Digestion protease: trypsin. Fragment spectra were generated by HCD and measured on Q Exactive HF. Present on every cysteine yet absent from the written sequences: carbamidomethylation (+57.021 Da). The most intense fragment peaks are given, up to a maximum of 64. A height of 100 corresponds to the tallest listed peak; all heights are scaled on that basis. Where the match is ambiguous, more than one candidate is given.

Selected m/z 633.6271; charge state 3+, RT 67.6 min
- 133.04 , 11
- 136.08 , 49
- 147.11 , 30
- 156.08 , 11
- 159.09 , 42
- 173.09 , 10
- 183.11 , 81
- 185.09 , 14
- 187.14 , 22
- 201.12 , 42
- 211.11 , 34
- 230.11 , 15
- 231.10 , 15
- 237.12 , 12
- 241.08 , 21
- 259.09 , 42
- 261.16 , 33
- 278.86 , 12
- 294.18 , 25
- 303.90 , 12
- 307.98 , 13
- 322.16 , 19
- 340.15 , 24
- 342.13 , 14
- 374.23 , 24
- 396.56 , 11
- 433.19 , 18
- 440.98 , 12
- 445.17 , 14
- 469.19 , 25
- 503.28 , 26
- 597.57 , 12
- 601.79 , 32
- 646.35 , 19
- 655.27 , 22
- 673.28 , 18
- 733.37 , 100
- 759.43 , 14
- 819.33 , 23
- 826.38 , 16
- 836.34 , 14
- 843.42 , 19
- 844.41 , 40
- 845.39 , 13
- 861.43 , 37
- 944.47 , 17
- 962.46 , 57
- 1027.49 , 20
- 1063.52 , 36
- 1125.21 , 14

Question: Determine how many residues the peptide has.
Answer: 15 amino acid residues.

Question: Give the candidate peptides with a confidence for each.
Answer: EVEEWYTTQTEELNK
Reliability: near certain

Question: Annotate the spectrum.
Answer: [(147.11, "y1 +K"), (261.16, "y2 +N"), (374.23, "y3 +L"), (503.28, "y4 +E"), (733.37, "y6 +TE"), (861.43, "y7 +Q"), (962.46, "y8 +T"), (1063.52, "y9 +T"), (673.28, "b5"), (836.34, "b6 +Y"), (843.42, "y7-H2O"), (844.41, "y7-NH3"), (944.47, "y8-H2O"), (211.11, "b2-H2O"), (340.15, "b3-H2O"), (469.19, "b4-H2O"), (655.27, "b5-H2O"), (201.12, "a2"), (230.11, "int TQ"), (231.10, "int TE"), (241.08, "int EE-H2O"), (259.09, "int EE"), (136.08, "Imm-Y"), (159.09, "Imm-W")]

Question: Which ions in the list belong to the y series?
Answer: y1, y2, y3, y4, y6, y7, y8 and y9.

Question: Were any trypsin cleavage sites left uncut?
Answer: No missed cleavages.

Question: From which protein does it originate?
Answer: Keratin, type I cuticular Ha3-I (Krt33a, Q8K0Y2, Mus musculus), residues 242 to 256.